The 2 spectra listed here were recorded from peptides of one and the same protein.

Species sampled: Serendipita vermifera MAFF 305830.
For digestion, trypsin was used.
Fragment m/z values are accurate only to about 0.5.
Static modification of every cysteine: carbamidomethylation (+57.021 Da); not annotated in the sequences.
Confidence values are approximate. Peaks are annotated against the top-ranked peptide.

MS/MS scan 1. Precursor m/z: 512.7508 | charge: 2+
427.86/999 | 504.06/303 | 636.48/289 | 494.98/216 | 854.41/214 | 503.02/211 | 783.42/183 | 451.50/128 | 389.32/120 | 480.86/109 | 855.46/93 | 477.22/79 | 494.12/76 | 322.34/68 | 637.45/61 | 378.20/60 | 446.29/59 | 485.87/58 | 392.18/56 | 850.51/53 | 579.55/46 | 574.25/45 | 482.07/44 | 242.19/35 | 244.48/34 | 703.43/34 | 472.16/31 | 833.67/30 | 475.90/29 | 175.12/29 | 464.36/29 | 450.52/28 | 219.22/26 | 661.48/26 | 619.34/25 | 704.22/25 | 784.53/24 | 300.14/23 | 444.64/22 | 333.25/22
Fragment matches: 175.12 (y1) | 242.19 (b3) | 322.34 (y2) | 389.32 (b4) | 427.86 (y7++) | 446.29 (b5) | 451.50 (y3) | 504.06 (parent-H2O++) | 574.25 (b6) | 579.55 (y4) | 619.34 (y5-NH3) | 636.48 (y5) | 637.45 (y5 iso1) | 703.43 (b7) | 783.42 (y6) | 784.53 (y6 iso1) | 850.51 (b8) | 854.41 (y7) | 855.46 (y7 iso1)
Likeliest peptide: AVAM[Oxidation]GQEFR
Assignment confidence: 0.99
Alternative assignments: none in contention

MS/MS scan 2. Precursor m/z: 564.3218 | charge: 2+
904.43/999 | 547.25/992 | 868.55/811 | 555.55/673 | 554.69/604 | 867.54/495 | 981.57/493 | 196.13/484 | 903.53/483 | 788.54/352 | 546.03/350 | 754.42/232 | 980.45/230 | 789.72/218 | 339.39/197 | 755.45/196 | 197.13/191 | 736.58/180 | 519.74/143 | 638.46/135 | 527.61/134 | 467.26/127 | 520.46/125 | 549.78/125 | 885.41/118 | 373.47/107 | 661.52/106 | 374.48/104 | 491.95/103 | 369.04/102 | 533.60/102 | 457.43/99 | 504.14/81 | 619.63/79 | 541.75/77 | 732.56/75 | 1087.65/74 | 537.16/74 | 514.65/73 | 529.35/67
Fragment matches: 373.47 (y3) | 537.16 (b6-H2O) | 555.55 (parent-H2O++) | 755.45 (b8) | 788.54 (y8) | 789.72 (y8 iso1) | 868.55 (b9) | 903.53 (y9) | 981.57 (b10)
Likeliest peptide: [Gln->pyro-Glu]-QIDGASTVLLK
Assignment confidence: 0.98
Alternative assignments: none in contention

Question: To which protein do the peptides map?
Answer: beta-glucosidase (M408DRAFT_18815, A0A0C3BQT7).

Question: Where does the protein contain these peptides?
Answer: AVAMGQEFR (126-134), QIDGASTVLLK (367-377).

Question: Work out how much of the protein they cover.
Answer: A total of 20 of 753 residues (3%).